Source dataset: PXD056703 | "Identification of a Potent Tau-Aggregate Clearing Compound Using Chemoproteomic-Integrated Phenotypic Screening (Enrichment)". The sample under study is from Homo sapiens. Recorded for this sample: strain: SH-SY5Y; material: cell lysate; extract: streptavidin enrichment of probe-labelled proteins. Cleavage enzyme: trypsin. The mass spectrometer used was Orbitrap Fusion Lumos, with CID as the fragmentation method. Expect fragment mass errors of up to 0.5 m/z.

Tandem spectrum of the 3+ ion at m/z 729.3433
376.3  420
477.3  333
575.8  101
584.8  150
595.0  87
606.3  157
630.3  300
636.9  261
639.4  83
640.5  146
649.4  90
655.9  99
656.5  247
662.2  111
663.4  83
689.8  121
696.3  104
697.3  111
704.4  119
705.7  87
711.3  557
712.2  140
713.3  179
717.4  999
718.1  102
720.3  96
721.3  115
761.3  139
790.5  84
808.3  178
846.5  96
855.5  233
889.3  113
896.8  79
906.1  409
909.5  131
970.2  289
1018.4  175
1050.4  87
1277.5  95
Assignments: 376.3 (y1 +K(+229.16)), 477.3 (y2 +T), 606.3 (y3 +E), 721.3 (y4 +D), 808.3 (y5 +S), 909.5 (y6 +T), 584.8 (y9^2 +STA), 649.4 (y10^2 +E), 713.3 (y11^2 +Q), 662.2 (b6), 761.3 (b7 +V), 889.3 (b8 +Q), 1018.4 (b9 +E), 1277.5 (b12 +STA), 639.4 (b12^2), 689.8 (b13^2 +T), 855.5 (b16^2 +SDE), 906.1 (b17^2 +T), 575.8 (y9-H2O^2), 640.5 (y10-H2O^2), 595.0 (b11-H2O^2), 630.3 (b12-H2O^2), 846.5 (b16-H2O^2), 896.8 (b17-H2O^2), 704.4 (y11-H2O^2 or y4-NH3)
Leading candidate: TQTDSEVQESTATSDETK(+229.16), firm
Modified residues: a TMT 6/10/11-plex tag on K18 | Molecular formula: C84[13C]4H145N22[15N]O41 | From protein: Ankyrin-2 (ANK2, Q01484) | Position in protein: 2363-2380 | Order not shown by the fragments: T1-E6, S10-A12